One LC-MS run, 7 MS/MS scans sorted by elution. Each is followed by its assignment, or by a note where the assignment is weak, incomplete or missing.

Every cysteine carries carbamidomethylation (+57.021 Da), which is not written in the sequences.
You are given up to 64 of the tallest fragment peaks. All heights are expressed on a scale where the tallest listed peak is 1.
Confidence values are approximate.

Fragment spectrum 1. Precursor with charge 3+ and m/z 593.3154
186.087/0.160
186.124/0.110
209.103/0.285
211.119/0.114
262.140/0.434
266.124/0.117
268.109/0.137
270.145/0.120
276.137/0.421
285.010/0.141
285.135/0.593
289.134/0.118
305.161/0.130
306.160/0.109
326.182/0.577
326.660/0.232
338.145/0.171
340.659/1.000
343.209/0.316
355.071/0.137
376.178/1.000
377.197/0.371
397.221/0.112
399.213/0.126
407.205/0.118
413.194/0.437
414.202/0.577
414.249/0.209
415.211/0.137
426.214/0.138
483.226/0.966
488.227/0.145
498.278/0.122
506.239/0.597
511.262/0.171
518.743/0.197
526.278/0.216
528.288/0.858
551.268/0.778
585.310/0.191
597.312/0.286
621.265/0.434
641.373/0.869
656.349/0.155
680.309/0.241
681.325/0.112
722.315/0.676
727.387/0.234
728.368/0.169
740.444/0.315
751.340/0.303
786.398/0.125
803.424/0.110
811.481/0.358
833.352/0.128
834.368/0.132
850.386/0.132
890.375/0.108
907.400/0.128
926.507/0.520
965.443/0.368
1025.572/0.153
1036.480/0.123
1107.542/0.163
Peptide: ARADHEAVDAVLNAPAR via the M+2 peak
Confidence in the match: firm, 99%
Modified residues: none | Explained intensity: 54% | Organism: Leishmania mexicana | Observed mass: 1776.924 Da (M+2 peak)
Fragment matches: internal-NA at 186.087 | b2-17 at 211.119 | b5(2+) at 276.137 | y3-17 at 326.182 | internal-HEA at 338.145 | b6(2+) at 340.659 | y3 at 343.209 | b7(2+) at 376.178 | y4-17 at 397.221 | y4 at 414.249 | b9(2+) at 483.226 | y5-17 at 511.262 | b10(2+) at 518.743 | y5 at 528.288 | b5 at 551.268 | y6 at 641.373 | b6 at 680.309 | y7 at 740.444 | b7 at 751.340 | y8 at 811.481 | y9 at 926.507 | b9 at 965.443 | y10 at 1025.572 | b10 at 1036.480

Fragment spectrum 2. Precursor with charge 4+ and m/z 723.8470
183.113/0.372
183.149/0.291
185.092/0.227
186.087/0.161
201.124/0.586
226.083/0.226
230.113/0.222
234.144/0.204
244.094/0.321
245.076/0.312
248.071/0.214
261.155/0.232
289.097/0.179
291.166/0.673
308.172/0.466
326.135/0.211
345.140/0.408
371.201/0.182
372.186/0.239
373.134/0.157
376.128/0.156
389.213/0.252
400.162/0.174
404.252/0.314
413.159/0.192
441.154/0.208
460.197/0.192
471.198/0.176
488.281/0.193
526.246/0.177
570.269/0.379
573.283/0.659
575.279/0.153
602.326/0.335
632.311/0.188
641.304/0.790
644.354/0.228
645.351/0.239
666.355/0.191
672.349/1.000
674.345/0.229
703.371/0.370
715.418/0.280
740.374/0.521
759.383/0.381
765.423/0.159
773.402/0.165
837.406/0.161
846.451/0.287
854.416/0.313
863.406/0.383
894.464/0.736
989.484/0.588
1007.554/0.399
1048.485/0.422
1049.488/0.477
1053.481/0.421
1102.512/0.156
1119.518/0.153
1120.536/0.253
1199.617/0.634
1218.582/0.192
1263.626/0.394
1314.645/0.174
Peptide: VAHFDAVNETTVTQDPISEQM[+15.9949]VCRK via the M+1 peak
Confidence in the match: good, 85%
Modified residues: oxidation on M21 | Explained intensity: 32% | Organism: Leishmania mexicana | Observed mass: 2891.359 Da (M+1 peak)
Fragment matches: b3 at 308.172 | internal-NET at 345.140 | internal-HFD at 400.162 | internal-AHFD at 471.198 | b5 at 570.269 | y9-17(2+) at 575.279 | y10(2+) at 632.311 | b6 at 641.304 | y5-64 at 645.351 | b7 at 740.374 | y6 at 837.406 | b8 at 854.416 | b16(2+) at 863.406 | y8-64 at 989.484 | y8 at 1053.481 | y10-64 at 1199.617 | y10 at 1263.626 | y11-64 at 1314.645

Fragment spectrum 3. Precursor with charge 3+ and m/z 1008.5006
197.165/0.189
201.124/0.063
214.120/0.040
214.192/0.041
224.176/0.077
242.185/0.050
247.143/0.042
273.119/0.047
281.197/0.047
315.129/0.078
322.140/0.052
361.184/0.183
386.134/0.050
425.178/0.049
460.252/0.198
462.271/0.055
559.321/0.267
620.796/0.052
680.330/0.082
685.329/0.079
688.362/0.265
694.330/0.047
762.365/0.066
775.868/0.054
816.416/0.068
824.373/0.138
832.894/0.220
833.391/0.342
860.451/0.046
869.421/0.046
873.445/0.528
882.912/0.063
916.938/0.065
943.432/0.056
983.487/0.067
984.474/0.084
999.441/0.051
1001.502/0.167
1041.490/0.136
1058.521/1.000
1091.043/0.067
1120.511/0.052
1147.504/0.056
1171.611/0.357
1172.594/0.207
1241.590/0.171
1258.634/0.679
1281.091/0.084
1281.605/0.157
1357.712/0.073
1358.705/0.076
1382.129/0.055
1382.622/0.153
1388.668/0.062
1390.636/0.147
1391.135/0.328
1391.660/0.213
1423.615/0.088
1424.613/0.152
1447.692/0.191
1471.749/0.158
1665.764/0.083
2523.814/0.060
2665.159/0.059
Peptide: KLGYTYDRENFYNVSLGQGQEVVADR via the M+2 peak
Confidence in the match: fair, 70%
Other possibilities: KLGYTYDRENFYN[+0.9840]VSLGQGQEVVADR via the M+1 peak (speculative, 15%); KLGYTYDREN[+0.9840]FYNVSLGQGQEVVADR via the M+1 peak (speculative, 10%)
Deamidation and a 13C precursor both add about 1 Da.
Organism: Leishmania mexicana | Observed mass: 3022.480 Da (M+2 peak)
Fragment matches (first sequence): internal-SL at 201.124 | internal-NV at 214.120 | a2 at 214.192 | b2-18 at 224.176 | b2 at 242.185 | y2-17 at 273.119 | b3-18 at 281.197 | internal-GQE at 315.129 | internal-GYT at 322.140 | y3 at 361.184 | y4 at 460.252 | b4 at 462.271 | y5 at 559.321 | b10(2+) at 620.796 | b11-18(2+) at 685.329 | y6 at 688.362 | b11(2+) at 694.330 | b12(2+) at 775.868 | y7 at 816.416 | b7-17 at 824.373 | b13(2+) at 832.894 | b13(2+) iso1 at 833.391 | y8 at 873.445 | b15-18(2+) at 916.938 | y9-18 at 983.487 | y9-17 at 984.474 | y9 at 1001.502 | y10-17 at 1041.490 | y10 at 1058.521 | y19(2+) at 1091.043 | y11 at 1171.611 | y12-17 at 1241.590 | y12 at 1258.634 | b22(2+) at 1281.605 | y13 at 1357.712 | y13 iso1 at 1358.705 | y24-17(2+) at 1382.129 | y24-17(2+) iso1 at 1382.622 | y24(2+) at 1390.636 | y24(2+) iso1 at 1391.135 | y14 at 1471.749

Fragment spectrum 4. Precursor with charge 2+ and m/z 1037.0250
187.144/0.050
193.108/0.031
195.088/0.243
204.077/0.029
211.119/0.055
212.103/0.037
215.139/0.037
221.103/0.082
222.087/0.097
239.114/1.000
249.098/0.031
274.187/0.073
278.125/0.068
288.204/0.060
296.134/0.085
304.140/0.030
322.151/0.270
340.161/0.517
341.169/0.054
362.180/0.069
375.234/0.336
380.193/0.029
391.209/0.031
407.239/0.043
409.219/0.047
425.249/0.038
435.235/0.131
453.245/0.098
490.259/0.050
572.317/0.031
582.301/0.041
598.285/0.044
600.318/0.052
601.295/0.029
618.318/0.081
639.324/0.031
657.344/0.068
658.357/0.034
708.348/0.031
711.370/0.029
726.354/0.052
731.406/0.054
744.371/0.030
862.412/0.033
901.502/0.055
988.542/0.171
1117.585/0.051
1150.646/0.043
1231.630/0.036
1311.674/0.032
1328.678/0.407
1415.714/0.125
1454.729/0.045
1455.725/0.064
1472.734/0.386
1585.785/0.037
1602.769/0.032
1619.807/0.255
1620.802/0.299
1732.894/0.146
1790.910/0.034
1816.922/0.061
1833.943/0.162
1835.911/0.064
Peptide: THTLFGSPNESGLIQDTVR via the M+1 peak
Confidence in the match: firm, 99%
Modified residues: none | Explained intensity: 80% | Organism: Leishmania mexicana | Observed mass: 2072.035 Da (M+1 peak)
Fragment matches: internal-TL-28 at 187.144 | a2 at 211.119 | internal-PN at 212.103 | internal-TL at 215.139 | b2-18 at 221.103 | b2 at 239.114 | y2 at 274.187 | b3-18 at 322.151 | b3 at 340.161 | y3 at 375.234 | a4 at 425.249 | b4-18 at 435.235 | b4 at 453.245 | y4 at 490.259 | a5 at 572.317 | b5-18 at 582.301 | internal-PNESGL at 598.285 | b5 at 600.318 | y5-17 at 601.295 | y5 at 618.318 | b6-18 at 639.324 | b7-18 at 726.354 | y6 at 731.406 | b7 at 744.371 | y8 at 901.502 | y9 at 988.542 | y10 at 1117.585 | y11 at 1231.630 | y12 at 1328.678 | y13 at 1415.714 | b14 at 1454.729 | b14 iso1 at 1455.725 | y14 at 1472.734 | y15-17 at 1602.769 | y15 at 1619.807 | y15 iso1 at 1620.802 | y16 at 1732.894 | y17-17 at 1816.922 | y17 at 1833.943

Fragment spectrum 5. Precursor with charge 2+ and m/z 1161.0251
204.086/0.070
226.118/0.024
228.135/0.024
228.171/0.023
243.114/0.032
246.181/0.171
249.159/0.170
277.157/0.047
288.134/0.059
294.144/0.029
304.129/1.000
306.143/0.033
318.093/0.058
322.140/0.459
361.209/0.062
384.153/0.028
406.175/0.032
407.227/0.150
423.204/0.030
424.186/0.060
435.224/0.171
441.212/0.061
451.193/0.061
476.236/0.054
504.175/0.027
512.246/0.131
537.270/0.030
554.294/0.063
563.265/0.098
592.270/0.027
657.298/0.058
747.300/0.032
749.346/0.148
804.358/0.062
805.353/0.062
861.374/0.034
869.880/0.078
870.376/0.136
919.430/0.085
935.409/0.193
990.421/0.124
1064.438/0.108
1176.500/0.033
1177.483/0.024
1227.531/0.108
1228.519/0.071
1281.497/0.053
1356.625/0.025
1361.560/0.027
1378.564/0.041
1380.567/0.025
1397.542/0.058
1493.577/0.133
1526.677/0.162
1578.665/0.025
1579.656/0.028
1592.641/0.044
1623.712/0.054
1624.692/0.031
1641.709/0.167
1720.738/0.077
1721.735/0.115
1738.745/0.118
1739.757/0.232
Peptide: GTYIFPN[+0.9840]GNKYEGEWSDDVK via the M+1 peak
Confidence in the match: good, 90%
Modified residues: deamidation on N7 | Explained intensity: 68% | Organism: Leishmania mexicana | Observed mass: 2320.036 Da (M+1 peak)
Fragment matches: y2-18 at 228.171 | y2 at 246.181 | internal-YI-28 at 249.159 | internal-YI at 277.157 | a3 at 294.144 | b3-18 at 304.129 | internal-SDD at 318.093 | b3 at 322.140 | y3 at 361.209 | internal-PN[+0.9840]GN at 384.153 | a4 at 407.227 | b4 at 435.224 | y4 at 476.236 | internal-WSDD at 504.175 | internal-PN[+0.9840]GNK at 512.246 | y5 at 563.265 | y6 at 749.346 | y15(2+) at 869.880 | y15(2+) iso1 at 870.376 | y8 at 935.409 | y13 at 1526.677 | y14-17 at 1624.692 | y14 at 1641.709 | y15-18 at 1720.738 | y15-17 at 1721.735 | y15 at 1738.745 | b15-18 at 1739.757

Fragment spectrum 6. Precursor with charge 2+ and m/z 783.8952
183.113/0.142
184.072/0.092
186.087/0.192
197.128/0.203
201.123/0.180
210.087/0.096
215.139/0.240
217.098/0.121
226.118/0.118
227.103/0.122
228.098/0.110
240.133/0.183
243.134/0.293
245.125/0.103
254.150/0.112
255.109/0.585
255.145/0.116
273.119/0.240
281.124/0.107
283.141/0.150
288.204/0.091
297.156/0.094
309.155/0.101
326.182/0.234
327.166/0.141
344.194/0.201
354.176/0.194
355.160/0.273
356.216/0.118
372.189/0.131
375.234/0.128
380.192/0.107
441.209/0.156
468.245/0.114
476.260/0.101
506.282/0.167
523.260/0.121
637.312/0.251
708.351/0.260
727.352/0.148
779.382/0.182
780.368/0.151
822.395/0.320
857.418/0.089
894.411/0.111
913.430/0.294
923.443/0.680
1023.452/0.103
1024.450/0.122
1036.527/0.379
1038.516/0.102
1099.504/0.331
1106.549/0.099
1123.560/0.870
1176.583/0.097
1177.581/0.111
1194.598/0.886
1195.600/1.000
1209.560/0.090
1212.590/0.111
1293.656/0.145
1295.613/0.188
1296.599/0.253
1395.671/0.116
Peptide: AGGSVASLTNAMMSLR via the M+1 peak
Confidence in the match: firm, 99%
Modified residues: none | Explained intensity: 57% | Organism: Leishmania mexicana | Observed mass: 1565.776 Da (M+1 peak)
Fragment matches: internal-SL-18 at 183.113 | b3 at 186.087 | internal-LT-18 at 197.128 | internal-SL at 201.123 | internal-LT at 215.139 | a4 at 245.125 | b4-18 at 255.109 | b4 at 273.119 | y2 at 288.204 | a5 at 344.194 | b5-18 at 354.176 | b5 at 372.189 | y3 at 375.234 | y5 at 637.312 | y6 at 708.351 | y7 at 822.395 | y8 at 923.443 | y9 at 1036.527 | y10 at 1123.560 | y11-18 at 1176.583 | y11-18 iso1 at 1177.581 | y11 at 1194.598 | y11 iso1 at 1195.600 | y12 at 1293.656

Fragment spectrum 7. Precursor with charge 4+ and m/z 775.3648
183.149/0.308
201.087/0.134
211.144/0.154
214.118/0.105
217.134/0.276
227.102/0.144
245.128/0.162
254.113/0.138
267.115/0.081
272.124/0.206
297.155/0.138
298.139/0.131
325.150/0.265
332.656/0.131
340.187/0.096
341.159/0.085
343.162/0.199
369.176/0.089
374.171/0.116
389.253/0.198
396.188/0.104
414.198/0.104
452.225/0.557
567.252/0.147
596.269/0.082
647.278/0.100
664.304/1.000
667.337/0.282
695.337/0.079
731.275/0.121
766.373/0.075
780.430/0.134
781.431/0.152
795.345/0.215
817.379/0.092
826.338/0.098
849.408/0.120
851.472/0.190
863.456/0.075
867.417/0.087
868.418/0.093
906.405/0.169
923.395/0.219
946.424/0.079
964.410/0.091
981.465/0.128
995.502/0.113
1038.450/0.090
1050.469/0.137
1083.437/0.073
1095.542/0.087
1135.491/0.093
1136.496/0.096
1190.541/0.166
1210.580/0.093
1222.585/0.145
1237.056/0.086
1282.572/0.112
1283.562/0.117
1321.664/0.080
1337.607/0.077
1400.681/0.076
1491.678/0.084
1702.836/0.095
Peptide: EAAAAPLPFEGTTTN[+0.9840]RADFPGWMPDYNR via the M+2 peak
Confidence in the match: good, 85%
Modified residues: deamidation on N15 | Explained intensity: 55% | Organism: Leishmania mexicana | Observed mass: 3097.430 Da (M+2 peak)
Fragment matches: internal-PL-28 at 183.149 | b2 at 201.087 | internal-PL at 211.144 | internal-AAA at 214.118 | internal-PF-28 at 217.134 | internal-PF at 245.128 | b3-18 at 254.113 | b3 at 272.124 | b4-18 at 325.150 | y5(2+) at 332.656 | internal-PGW at 341.159 | b4 at 343.162 | internal-PFE at 374.171 | b5-18 at 396.188 | b5 at 414.198 | y3 at 452.225 | y4 at 567.252 | y5-17 at 647.278 | y5 at 664.304 | y6 at 795.345 | b19(2+) at 981.465 | y8 at 1038.450 | y18(2+) at 1050.469 | y9 at 1135.491 | y9 iso1 at 1136.496 | y21(2+) at 1237.056 | y10 at 1282.572

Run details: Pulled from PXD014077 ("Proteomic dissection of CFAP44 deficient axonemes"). Organism(s): Leishmania mexicana MHOM/GT/2001/U1103. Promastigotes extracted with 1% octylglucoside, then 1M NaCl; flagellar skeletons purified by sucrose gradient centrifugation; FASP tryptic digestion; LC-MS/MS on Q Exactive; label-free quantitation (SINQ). Recorded for this sample: strain: MHOM/GT/2001/U1103 Cas9 T7; material: flagellar skeletons (axonemes) of promastigotes; genotype: parental (Cas9 T7); extract: detergent- and salt-insoluble flagellar skeleton fraction. Cleavage enzyme: trypsin. Spectra were acquired by HCD fragmentation; the instrument was Q Exactive.